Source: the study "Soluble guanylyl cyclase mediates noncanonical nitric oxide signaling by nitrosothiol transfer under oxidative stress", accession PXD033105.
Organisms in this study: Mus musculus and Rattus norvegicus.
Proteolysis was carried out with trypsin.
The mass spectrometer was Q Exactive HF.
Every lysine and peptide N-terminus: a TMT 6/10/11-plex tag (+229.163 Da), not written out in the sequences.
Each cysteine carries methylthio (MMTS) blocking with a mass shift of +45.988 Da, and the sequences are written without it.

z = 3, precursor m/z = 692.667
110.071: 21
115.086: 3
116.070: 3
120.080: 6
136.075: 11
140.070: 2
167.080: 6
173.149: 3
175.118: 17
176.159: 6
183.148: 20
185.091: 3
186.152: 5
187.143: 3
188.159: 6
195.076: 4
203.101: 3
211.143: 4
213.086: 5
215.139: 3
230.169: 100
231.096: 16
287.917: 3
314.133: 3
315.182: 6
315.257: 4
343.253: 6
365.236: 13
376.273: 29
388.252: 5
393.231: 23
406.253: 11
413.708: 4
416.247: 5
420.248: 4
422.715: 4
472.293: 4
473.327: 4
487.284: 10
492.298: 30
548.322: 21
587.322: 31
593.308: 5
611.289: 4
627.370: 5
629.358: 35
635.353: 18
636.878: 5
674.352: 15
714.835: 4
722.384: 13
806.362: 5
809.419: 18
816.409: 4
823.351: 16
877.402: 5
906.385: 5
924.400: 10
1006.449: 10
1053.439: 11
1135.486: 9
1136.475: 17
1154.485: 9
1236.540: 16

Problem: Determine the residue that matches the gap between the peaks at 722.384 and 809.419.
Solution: The peaks are 87.035 apart, matching serine (S) with residue mass 87.032.

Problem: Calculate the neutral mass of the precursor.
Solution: 2074.979 Da, which is the difference m/z − 1.00728 multiplied by 3.

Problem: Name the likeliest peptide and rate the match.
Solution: LEDSCTETISSSGDK (prob. 99%)

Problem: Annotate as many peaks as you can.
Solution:
230.17 intact tag
315.26 a1
343.25 b1
376.27 y1
472.29 b2
548.32 y3
587.32 b3
635.35 y4
674.35 b4
722.38 y5
809.42 y6
823.35 b5
906.39 b6-H2O
924.40 b6
1053.44 b7
1136.48 b8-H2O
1154.49 b8

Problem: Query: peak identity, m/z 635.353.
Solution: Ion y4 is the peak at m/z 635.353: the last 4 residues (SGDK), charge 1+.

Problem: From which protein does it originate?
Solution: A-kinase anchor protein 1, mitochondrial (Akap1, O08715, Mus musculus), residues 470 to 484; it is shared, with other genes numbering 1.

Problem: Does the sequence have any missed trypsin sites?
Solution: It has none.